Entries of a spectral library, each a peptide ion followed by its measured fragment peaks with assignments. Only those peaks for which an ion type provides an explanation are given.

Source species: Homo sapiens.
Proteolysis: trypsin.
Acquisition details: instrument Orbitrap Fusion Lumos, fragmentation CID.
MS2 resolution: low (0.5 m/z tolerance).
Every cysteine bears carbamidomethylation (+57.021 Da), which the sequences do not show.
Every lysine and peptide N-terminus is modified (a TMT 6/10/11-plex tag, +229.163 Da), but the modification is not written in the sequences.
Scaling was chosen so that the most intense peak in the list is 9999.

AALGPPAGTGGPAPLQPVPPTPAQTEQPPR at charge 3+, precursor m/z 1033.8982
[369.2, 391] = y3
[485.3, 393] = b3
[542.4, 378] = b4
[660.1, 9999] = y12^2
[727.5, 227] = y6
[728.6, 111] = y6+i
[729.7, 605] = b15^2
[758.2, 1230] = y14^2
[807.5, 539] = b7
[808.4, 170] = b7+i
[822.3, 1100] = y15^2
[842.3, 408] = b17^2
[864.6, 149] = b8
[891.8, 922] = b18^2
[927.4, 2961] = y17^2
[965.6, 464] = b9
[966.6, 244] = b9+i
[1002.0, 608] = y19-H2O^2
[1011.3, 281] = y19^2
[1022.7, 279] = b10
[1023.6, 620] = y9
[1024.6, 336] = y9+i
[1079.6, 495] = b11
[1080.7, 286] = b11+i
[1221.7, 206] = y11
[1222.7, 131] = y11+i
[1247.7, 3620] = b13
[1248.7, 2230] = b13+i
[1318.7, 4165] = y12
[1319.7, 3593] = y12+i
[1457.9, 991] = b15
[1458.9, 827] = b15+i
[1514.8, 1400] = y14
[1515.8, 1521] = y14+i
[1585.9, 883] = b16
[1586.9, 833] = b16+i
[1642.9, 111] = y15
[1643.9, 110] = y15+i
[1782.0, 2241] = b18
[1783.0, 2949] = b18+i
Probability correct: 99%

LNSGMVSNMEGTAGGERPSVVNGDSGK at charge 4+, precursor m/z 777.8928
[376.3, 618] = y1
[433.4, 2497] = y2
[434.3, 375] = y2+i
[520.4, 3022] = y3
[521.4, 704] = y3+i
[582.6, 3493] = b9^2
[595.1, 3962] = y10^2
[635.4, 961] = y4
[647.1, 1444] = b10^2
[673.1, 2010] = y11^2
[692.5, 1597] = y5
[693.4, 765] = y5+i
[732.5, 1291] = b5
[733.5, 555] = b5+i
[752.4, 5322] = b13-H2O^2
[761.3, 830] = b13^2
[766.2, 2353] = y13^2
[790.3, 906] = b14^2
[794.8, 9999] = y14^2
[806.5, 2125] = y6
[807.5, 546] = y6+i
[830.3, 2434] = y15^2
[831.5, 2477] = b6
[832.5, 802] = b6+i
[883.3, 1165] = b16^2
[908.9, 1061] = y17^2
[918.6, 545] = b7
[960.9, 3300] = b17^2
[973.8, 2171] = y18^2
[1032.6, 651] = b8
[1033.6, 510] = b8+i
[1053.1, 383] = b19^2
[1102.9, 3283] = b20^2
[1152.5, 3291] = b21^2
[1163.6, 389] = b9
[1292.6, 418] = b10
Probability correct: 99%

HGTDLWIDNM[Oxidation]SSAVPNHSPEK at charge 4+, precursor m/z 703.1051
[376.3, 1362] = y1
[470.4, 6454] = b6^2
[519.4, 9999] = y7^2
[526.9, 5000] = b7^2
[568.9, 2944] = y8^2
[584.5, 3569] = b8^2
[586.9, 982] = y14^3
[602.5, 4067] = y3
[603.4, 723] = y3+i
[604.5, 3474] = y9^2
[640.5, 1660] = b4
[641.5, 3452] = b9^2
[648.1, 4279] = y10^2
[686.4, 3357] = y16^3
[691.5, 8544] = y11^2
[715.0, 3681] = b10^2
[753.4, 4016] = b5
[754.5, 676] = b5+i
[758.5, 2186] = b11^2
[765.1, 2695] = y12^2
[793.0, 1005] = b12-H2O^2
[802.1, 1142] = b12^2
[822.1, 3379] = y13^2
[828.7, 2600] = b13-H2O^2
[837.5, 1985] = b13^2
[879.4, 8305] = y14^2
[887.1, 8700] = b14^2
[936.2, 3886] = y15^2
[939.5, 3696] = b6
[1029.2, 804] = y16^2
[1037.5, 580] = y7
[1052.7, 1758] = b7
[1053.6, 617] = b7+i
[1167.6, 901] = b8
Probability correct: 99%

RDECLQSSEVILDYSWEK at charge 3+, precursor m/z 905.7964
[376.3, 1300] = y1
[505.3, 2186] = y2
[506.2, 803] = y2+i
[668.1, 5196] = b9^2
[691.4, 3847] = y3
[692.4, 1416] = y3+i
[717.6, 7577] = b10^2
[774.3, 9999] = b11^2
[778.4, 5401] = y4
[779.4, 2272] = y4+i
[830.8, 7589] = b12^2
[879.0, 1399] = b13-H2O^2
[887.9, 4217] = b13^2
[923.6, 837] = y5-H2O
[941.5, 4639] = y5
[942.6, 2494] = y5+i
[969.9, 6293] = b14^2
[1004.4, 2739] = b15-H2O^2 or b15-NH3^2
[1013.4, 5618] = b15^2
[1056.5, 4970] = y6
[1057.6, 3035] = y6+i
[1097.5, 1899] = b16-NH3^2 or b16-H2O^2
[1106.5, 3800] = b16^2
[1169.6, 3838] = y7
[1170.7, 5310] = b17^2
[1282.7, 1278] = y8
[1283.6, 844] = y8+i
[1546.8, 622] = b11
[1547.7, 568] = b11+i
Probability correct: 99%

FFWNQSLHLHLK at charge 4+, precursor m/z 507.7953
[355.9, 6443] = b3^2
[376.3, 5426] = y1
[402.3, 3419] = y8^3
[439.0, 3922] = y5^2
[440.5, 2822] = y9^3
[489.3, 3348] = y2
[495.2, 9890] = y6^2
[524.3, 9159] = b2
[525.3, 3845] = b2+i
[538.8, 7106] = y7^2
[551.6, 2949] = y11^3 or b11^3
[603.2, 9999] = y8^2
[659.9, 3518] = y9^2
[710.4, 2742] = b3
[824.5, 1759] = b4
[825.5, 951] = b4+i
Probability correct: 99%

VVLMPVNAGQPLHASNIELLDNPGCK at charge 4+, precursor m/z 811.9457
[345.9, 5605] = y4^2
[376.3, 4131] = y1
[402.8, 1960] = y5^2
[536.3, 5367] = y2
[537.4, 1624] = y2+i
[573.4, 978] = y8^2
[593.4, 3386] = y3
[594.3, 1148] = y3+i
[672.4, 3600] = b4
[673.4, 1836] = b4+i
[690.4, 9999] = y4
[691.5, 5770] = y4+i
[804.4, 2168] = y5
[829.3, 1167] = b14^2
[868.6, 983] = b6
[902.5, 2087] = y23^3 or y6-NH3
[919.5, 2952] = y6
[929.7, 3409] = b16^2
[986.4, 5915] = b17^2
[1015.5, 1699] = y7-NH3
[1016.5, 767] = y7-NH3+i
[1032.6, 1020] = y7
[1050.9, 9402] = b18^2
[1107.5, 6680] = b19^2
[1221.5, 4675] = b21^2
[1278.6, 5961] = b22^2
Probability correct: 99%